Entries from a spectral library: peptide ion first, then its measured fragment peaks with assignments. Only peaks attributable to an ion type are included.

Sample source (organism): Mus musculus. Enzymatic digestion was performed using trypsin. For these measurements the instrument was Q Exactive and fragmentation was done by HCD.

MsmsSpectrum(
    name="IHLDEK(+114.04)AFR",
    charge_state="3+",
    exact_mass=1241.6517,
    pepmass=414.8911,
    peakList=[(608.302, 11, "b5"), (565.292, 10, "y8²⁺"), (495.221, 5, "int. HLDE"), (479.260, 22, "b4"), (393.224, 100, "y3"), (376.197, 3, "y3-NH3"), (373.702, 5, "y5-H2O²⁺"), (366.175, 11, "int. HLD"), (364.233, 14, "b3"), (322.187, 50, "y2"), (251.150, 74, "b2"), (229.118, 5, "int. LD"), (223.155, 21, "a2"), (175.119, 27, "y1"), (158.092, 2, "y1-NH3"), (120.080, 9, "immonium F"), (110.071, 35, "immonium H"), (102.055, 6, "immonium E"), (86.097, 59, "immonium L/I")]
)
Certainty: confident, 99%